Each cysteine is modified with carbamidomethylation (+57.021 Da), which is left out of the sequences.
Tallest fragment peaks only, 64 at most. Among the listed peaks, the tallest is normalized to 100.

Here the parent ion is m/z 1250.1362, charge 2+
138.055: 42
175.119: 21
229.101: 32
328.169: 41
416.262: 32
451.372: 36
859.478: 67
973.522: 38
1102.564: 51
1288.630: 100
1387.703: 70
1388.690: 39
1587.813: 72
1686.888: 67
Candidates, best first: {"VSNGAGPMVVSLVADENPFAQGALR": "90%"}
Mods: none
Calculated monoisotopic mass: 2498.2588 Da
Error: -0.4 ppm
Matched intensity: 84%
Backbone bonds with an ion: 9 of 24
Source protein: Gelsolin (GSN, Q28372)
Organism: Equus caballus
Order not shown by the fragments: V1-V9, S11-L12, A14-D15, P18-Q21, G22-L24
Peaks accounted for:
138.055: 42 (?)
175.119: 21 (y1)
229.101: 32 (internal PM)
328.169: 41 (internal PMV)
416.262: 32 (y4)
451.372: 36 (?)
859.478: 67 (y8)
973.522: 38 (y9)
1102.564: 51 (y10)
1288.630: 100 (y12)
1387.703: 70 (y13)
1388.690: 39 (?)
1587.813: 72 (y15)
1686.888: 67 (y16)

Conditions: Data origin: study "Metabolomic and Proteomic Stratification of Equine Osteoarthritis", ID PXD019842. Organism(s): Equus caballus. Synovial fluid treated with hyaluronidase and filtered; native or ProteoMiner-depleted; trypsin (plus Lys-C for depleted) digestion; nanoLC Q Exactive, 60, 90 or 120 min gradients. Experimental condition: material: synovial fluid; extract: ProteoMiner depleted. Proteolysis: trypsin. Data were collected on Q Exactive.